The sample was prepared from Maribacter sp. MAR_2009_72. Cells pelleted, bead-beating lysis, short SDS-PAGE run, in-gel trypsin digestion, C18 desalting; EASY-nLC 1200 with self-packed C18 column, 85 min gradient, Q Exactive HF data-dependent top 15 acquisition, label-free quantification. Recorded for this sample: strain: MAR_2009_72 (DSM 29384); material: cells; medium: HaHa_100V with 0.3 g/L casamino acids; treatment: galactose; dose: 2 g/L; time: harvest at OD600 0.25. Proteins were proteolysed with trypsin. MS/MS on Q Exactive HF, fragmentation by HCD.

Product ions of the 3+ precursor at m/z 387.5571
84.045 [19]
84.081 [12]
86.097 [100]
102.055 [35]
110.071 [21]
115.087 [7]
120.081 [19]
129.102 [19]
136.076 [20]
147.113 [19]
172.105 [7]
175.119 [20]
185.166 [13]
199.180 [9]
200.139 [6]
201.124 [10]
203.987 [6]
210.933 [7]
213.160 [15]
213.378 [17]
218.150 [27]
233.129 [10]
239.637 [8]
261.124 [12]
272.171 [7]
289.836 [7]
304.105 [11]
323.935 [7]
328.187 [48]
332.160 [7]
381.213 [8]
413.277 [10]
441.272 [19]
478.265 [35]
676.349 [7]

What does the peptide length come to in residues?
A total of 10 residues.

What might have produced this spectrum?
VIDLIEPYAK - 0.99

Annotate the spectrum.
Imm-E-H2O at 84.045, Imm-K-NH3 at 84.081, Imm-L/I at 86.097, Imm-E at 102.055, y1-H2O at 129.102, Imm-Y at 136.076, y1 at 147.113, a2 at 185.166, y2-H2O at 200.139, y2-NH3 at 201.124, b2 at 213.160, y2 at 218.150, internal PY-CO at 233.129, y4 2+ at 239.637, internal PY at 261.124, b3 at 328.187, internal PYA at 332.160, y3 at 381.213, a4 at 413.277, b4 at 441.272, y4 at 478.265